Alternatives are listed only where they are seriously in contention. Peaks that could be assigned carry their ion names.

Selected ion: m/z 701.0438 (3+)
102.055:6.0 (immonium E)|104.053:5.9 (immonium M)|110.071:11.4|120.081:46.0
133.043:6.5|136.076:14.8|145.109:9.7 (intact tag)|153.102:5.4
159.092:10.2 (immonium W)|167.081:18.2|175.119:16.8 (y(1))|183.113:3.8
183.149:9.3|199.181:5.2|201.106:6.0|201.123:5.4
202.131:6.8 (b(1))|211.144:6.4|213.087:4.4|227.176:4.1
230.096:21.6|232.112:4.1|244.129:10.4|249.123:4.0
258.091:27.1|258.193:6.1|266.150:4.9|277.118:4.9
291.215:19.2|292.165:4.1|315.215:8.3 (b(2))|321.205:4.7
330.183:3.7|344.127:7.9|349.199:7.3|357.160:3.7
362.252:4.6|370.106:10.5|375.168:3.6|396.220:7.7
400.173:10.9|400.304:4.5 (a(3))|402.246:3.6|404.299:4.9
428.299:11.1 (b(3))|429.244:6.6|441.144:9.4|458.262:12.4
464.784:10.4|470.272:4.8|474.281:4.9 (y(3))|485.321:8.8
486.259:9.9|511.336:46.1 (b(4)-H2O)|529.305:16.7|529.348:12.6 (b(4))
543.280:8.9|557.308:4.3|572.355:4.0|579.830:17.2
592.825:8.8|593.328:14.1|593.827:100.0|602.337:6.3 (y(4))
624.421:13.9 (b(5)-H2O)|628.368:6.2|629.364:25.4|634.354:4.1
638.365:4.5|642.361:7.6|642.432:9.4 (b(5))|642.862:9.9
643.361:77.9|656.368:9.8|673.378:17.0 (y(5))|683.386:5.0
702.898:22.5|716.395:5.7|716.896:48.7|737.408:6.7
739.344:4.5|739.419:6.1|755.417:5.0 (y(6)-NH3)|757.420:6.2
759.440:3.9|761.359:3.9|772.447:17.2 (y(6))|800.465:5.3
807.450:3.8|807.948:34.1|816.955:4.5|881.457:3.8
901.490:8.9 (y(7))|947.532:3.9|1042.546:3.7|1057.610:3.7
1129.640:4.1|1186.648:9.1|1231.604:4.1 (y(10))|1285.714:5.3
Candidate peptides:
- [+144.1021]-GLLTIPMDNTEVAQWLR (99%)
Molecular formula: C91[13C]3H153N24[15N]O27S
Calculated monoisotopic mass: 2100.1159 Da
Precursor mass error: -3.0 ppm
Share of listed intensity explained: 20%
Source protein: Golgi-specific brefeldin A-resistance guanine nucleotide exchange factor 1 (Gbf1, Q6DFZ1)

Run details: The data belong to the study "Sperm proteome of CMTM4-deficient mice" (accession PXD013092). Sample source (organism): Mus musculus. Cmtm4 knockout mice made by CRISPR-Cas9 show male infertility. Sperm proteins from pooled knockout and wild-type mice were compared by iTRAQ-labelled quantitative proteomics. Experimental condition: material: sperm; itraq mix: Cmtm4 knockout and wild type. The peptides result from digestion with trypsin. Spectra from Q Exactive.